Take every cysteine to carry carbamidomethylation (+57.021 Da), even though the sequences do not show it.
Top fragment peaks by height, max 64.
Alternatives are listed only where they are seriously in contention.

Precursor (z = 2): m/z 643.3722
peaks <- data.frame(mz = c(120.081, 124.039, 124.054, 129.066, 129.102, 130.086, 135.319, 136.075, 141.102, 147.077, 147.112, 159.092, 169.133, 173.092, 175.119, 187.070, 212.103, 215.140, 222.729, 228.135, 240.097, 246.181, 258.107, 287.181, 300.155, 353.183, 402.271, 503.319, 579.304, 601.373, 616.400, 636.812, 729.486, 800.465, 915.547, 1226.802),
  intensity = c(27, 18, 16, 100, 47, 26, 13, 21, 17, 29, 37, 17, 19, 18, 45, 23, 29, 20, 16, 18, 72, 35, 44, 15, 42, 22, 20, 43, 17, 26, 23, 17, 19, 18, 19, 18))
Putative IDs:
- EQLGEIITGVVK (confidence 99%)
PTMs: none
Theoretical neutral mass: 1284.7289 Da
Error: +0.7 ppm
Intensity explained: 45%
Bonds covered: 8 of 11
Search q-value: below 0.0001
Species: Proteus mirabilis
Measured neutral mass: 1284.730 Da
Stretches of unproven order: E1-Q2, G4-E5, G9-V10
Peak assignments: 129.10 -> y1-H2O, 130.09 -> y1-NH3, 147.11 -> y1, 240.10 -> b2-H2O, 246.18 -> y2, 258.11 -> b2, 300.16 -> internal LGE, 353.18 -> b3-H2O, 402.27 -> y4, 503.32 -> y5, 616.40 -> y6, 729.49 -> y7, 915.55 -> y9

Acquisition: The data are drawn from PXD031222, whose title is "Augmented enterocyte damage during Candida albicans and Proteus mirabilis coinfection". Organisms in this study: Candida albicans and Proteus mirabilis HI4320. Sample conditions: strain: HI4320; medium: KBM cell culture medium; treatment: none (unconditioned medium); time: 5 h. For digestion, trypsin was used. Spectrometer: Q Exactive HF.